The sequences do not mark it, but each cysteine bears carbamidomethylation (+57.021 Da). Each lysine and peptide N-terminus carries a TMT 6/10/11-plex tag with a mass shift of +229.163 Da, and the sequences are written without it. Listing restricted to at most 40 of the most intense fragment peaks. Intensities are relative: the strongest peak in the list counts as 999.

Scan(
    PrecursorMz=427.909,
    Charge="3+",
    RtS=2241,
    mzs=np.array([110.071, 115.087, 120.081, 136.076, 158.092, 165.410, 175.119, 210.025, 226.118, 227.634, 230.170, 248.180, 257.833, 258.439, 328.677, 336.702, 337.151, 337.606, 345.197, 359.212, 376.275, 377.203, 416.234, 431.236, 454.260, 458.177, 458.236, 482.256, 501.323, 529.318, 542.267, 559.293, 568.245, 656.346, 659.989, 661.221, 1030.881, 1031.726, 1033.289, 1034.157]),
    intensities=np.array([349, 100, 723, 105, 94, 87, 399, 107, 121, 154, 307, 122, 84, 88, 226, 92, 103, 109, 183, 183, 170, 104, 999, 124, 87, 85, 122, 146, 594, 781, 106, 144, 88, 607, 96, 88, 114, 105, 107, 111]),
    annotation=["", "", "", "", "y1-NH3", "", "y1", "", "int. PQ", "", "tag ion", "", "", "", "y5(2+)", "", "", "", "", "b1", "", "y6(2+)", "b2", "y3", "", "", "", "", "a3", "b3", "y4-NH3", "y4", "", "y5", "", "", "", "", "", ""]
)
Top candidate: EGIPPQQQR (0.99)
Mods: only the fixed ones; Chemical formula: C52[13C]4H93N16[15N]O17; Calculated mass: 1280.7040 Da; Bond coverage: 7 of 8; Order taken from the database: none

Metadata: The specimen is from Mus musculus. Experimental condition: material: primary lung fibroblasts; tmt channels: control, hypoosmotic, hyperosmotic, low temperature, high temperature (duplicates) mixed in one run. The digesting enzyme was trypsin. Acquired on Q Exactive with HCD.